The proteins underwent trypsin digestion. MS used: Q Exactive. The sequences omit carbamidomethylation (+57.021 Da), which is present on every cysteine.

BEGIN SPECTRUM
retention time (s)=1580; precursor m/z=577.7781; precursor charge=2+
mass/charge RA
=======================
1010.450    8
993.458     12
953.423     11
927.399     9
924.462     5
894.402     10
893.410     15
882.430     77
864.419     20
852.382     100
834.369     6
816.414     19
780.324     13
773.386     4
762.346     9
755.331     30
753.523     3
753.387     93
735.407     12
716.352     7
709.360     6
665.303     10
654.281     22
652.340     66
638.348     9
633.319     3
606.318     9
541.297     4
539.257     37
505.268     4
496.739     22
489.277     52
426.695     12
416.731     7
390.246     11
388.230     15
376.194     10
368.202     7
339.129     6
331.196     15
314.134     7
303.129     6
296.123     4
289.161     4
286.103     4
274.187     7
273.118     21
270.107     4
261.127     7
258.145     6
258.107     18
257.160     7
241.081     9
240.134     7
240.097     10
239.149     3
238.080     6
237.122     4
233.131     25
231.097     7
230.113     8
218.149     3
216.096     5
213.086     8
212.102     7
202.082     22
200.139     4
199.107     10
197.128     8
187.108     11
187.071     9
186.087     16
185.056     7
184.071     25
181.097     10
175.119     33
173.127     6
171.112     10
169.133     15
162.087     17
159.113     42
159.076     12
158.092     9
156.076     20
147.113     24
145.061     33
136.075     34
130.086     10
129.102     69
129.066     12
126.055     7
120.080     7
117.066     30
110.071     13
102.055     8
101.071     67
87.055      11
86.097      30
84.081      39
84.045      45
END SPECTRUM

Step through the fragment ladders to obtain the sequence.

The precursor, m/z 577.7781 with charge state 2+, has neutral mass 1153.542 Da.

y ions read from the C-terminal end; the starting point is water plus a proton (19.018):
y1 175.119: +156.101 = R
y2 274.187: +99.068 = V
y3 388.230: +114.043 = N
y4 489.277: +101.047 = T
y5 652.340: +163.063 = Y
y6 753.387: +101.047 = T
y7 882.430: +129.043 = E
From: last y ion; to: whole peptide (MH+); difference: 272.12 = a stretch of undetermined residues

b-ion series, N-terminus onward, starting at 1.007 (a proton):
b2 145.061: +144.054 = possibly G + S (order not shown)
b3 273.118: +128.057 = Q

That gives {144.054}QETYTNVR; these steps do not settle the rest.

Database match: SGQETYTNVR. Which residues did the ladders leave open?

The gap of 144.054 is SG, calculated 144.053.
The whole peptide comes to 1153.536 Da, against 1153.542 measured.

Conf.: 99%
Interpreted peaks: immonium E-H2O 84.045, immonium N 87.055, immonium Q 101.071, immonium E 102.055, a2 117.066, immonium Y 136.075, b2 145.061, y1-NH3 158.092, y1 175.119, y2-NH3 257.160, b3 273.118, y2 274.187, y3 388.230, y4 489.277, y8-H2O²⁺ 496.739, y5 652.340, y6 753.387, y7-H2O 864.419, y7 882.430, y8-NH3 993.458